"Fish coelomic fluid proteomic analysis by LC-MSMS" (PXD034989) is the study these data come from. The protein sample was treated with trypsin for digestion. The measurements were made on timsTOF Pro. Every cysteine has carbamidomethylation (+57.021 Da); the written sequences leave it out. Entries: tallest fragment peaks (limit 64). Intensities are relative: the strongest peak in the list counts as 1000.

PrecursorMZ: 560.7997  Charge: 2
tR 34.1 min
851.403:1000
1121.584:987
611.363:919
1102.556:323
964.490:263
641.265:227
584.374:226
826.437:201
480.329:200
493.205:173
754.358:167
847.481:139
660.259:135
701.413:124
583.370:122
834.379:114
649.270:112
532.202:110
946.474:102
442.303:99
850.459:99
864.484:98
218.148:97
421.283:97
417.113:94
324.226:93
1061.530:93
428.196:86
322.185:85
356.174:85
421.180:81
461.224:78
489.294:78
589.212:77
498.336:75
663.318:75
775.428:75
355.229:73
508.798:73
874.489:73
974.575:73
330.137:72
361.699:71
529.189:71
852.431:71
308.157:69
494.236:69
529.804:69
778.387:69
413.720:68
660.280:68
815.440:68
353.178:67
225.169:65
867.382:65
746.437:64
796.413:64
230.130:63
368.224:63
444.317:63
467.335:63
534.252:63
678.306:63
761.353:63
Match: RLPLMYGDR
Posterior probability: 70%
Other contenders: RIPLMYGDR [25%]
Observed mass: 1119.585 Da
Assigned peaks (top candidate): internal-LPL 324.226, y3-NH3 330.137, b4 480.329, y4-NH3 493.205, a5 583.370, b5 611.363, y5 641.265, y6 754.358, y7-NH3 834.379, y7 851.403, b8 946.474, y8 964.490